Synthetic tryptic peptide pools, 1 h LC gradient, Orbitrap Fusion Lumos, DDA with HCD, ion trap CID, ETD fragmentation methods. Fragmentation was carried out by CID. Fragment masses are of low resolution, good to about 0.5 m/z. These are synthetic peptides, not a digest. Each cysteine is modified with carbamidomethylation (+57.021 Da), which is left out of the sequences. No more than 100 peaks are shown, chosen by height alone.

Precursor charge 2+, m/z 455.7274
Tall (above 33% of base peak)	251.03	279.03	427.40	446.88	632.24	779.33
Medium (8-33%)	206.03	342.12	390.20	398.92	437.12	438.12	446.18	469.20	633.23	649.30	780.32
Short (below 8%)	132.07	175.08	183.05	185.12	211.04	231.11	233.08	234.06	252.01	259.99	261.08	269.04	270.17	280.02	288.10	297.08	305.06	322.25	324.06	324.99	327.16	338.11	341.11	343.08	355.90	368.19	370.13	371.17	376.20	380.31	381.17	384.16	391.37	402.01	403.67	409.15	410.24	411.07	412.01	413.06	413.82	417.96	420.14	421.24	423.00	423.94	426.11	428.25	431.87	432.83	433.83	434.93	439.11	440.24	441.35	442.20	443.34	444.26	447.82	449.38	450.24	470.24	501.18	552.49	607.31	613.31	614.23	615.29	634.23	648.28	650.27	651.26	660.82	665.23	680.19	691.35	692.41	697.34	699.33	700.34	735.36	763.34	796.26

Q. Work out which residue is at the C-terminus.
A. Residue: leucine or isoleucine (L/I).

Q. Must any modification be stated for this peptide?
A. Modifications to report: none.

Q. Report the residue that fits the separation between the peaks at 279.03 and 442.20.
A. Here the gap is 163.17, a match for tyrosine (Y) with its residue mass of 163.06.

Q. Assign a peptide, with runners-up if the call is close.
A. MFYTHVL
How sure: 95%
Other contenders: none

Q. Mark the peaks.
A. 251.03 (a2) | 261.08 (b2-H2O) | 279.03 (b2) | 368.19 (y3) | 390.20 (y6(2+) or b6(2+)) | 442.20 (b3) | 446.88 (precursor-H2O(2+)) | 469.20 (y4) | 470.24 (y4 M+1) | 614.23 (y5-H2O) | 615.29 (y5-H2O M+1) | 632.24 (y5) | 633.23 (y5 M+1) | 680.19 (b5) | 779.33 (y6) | 780.32 (y6 M+1)

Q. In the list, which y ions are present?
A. y3, y4, y5 and y6.

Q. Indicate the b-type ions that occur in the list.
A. b2, b3 and b5.

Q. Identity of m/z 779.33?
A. The peak at m/z 779.33 is assigned to y6, which represents the last 6 residues (FYTHVL), charge 1+.